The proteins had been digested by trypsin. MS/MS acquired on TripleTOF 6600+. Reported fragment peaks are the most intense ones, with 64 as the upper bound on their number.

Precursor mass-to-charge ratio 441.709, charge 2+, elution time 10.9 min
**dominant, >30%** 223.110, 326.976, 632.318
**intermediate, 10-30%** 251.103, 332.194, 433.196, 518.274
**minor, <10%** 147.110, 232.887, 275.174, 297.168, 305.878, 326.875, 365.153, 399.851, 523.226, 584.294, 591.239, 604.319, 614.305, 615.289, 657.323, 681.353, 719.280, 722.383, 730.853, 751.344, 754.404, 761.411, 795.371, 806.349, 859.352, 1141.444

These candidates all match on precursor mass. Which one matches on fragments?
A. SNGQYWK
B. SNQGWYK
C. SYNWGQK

Answer: C, SYNWGQK. Tally of matched b and y ions: 1 for A, 1 for B and 7 for C.

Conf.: firm, 99%
Fragment matches: 223.110 (a2) | 251.103 (b2) | 275.174 (y2) | 332.194 (y3) | 365.153 (b3) | 433.196 (precursor-17^2) | 518.274 (y4) | 615.289 (y5-17) | 632.318 (y5) | 719.280 (b6-17) | 795.371 (y6)